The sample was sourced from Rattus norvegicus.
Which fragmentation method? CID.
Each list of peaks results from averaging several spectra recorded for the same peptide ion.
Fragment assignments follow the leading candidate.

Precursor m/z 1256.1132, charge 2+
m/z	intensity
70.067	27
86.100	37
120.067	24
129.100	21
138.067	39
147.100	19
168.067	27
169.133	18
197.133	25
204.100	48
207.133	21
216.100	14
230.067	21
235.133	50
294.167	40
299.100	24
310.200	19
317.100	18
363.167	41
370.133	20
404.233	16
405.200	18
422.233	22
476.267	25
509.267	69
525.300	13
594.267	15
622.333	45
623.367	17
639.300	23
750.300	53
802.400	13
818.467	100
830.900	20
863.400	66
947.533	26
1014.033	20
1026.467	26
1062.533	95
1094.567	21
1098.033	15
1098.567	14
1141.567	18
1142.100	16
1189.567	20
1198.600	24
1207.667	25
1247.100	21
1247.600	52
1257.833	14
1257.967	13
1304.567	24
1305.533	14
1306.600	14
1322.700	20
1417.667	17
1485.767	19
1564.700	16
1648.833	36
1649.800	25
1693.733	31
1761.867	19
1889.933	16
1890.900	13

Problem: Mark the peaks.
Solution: 422.233 y(3) | 509.267 y(4) | 622.333 y(5) | 818.467 y(7) | 947.533 y(8) | 1094.567 y(9) | 1207.667 y(10) | 1322.700 y(11) | 1485.767 y(12) | 1648.833 y(13) | 1761.867 y(14) | 1014.033 y(16)^2+ | 1062.533 y(17)^2+ | 1098.033 y(18)^2+ | 1141.567 y(19)^2+ | 1198.600 y(20)^2+ | 317.100 b(3) | 750.300 b(7) | 863.400 b(8) | 1026.467 b(9) | 1189.567 b(10) | 1304.567 b(11) | 1417.667 b(12) | 1564.700 b(13) | 1693.733 b(14) | 1889.933 b(16) | 129.100 y(1)-H2O | 404.233 y(3)-H2O | 405.200 y(3)-NH3 | 299.100 b(3)-H2O | 370.133 b(4)-H2O | 1247.100 p-H2O^2+ | 1247.600 p-NH3^2+ | 216.100 int SQ | 363.167 int SQF | 476.267 int PHQI | 525.300 int PVLSQ | 70.067 immonium P

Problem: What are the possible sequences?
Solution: DNSAPHQIYYDLFEPVLSQFK
ID confidence: confident, 99%
Other candidates: none close

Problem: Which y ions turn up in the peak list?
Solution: y3, y4, y5, y7, y8, y9, y10, y11, y12, y13, y14, y16, y17, y18, y19 and y20.

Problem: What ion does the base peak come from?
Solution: The annotation at m/z 818.467 is y(7), which stands for the last 7 residues (PVLSQFK), charge 1+.

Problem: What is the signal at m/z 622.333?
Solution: m/z 622.333 is y(5): the last 5 residues (LSQFK), charge 1+.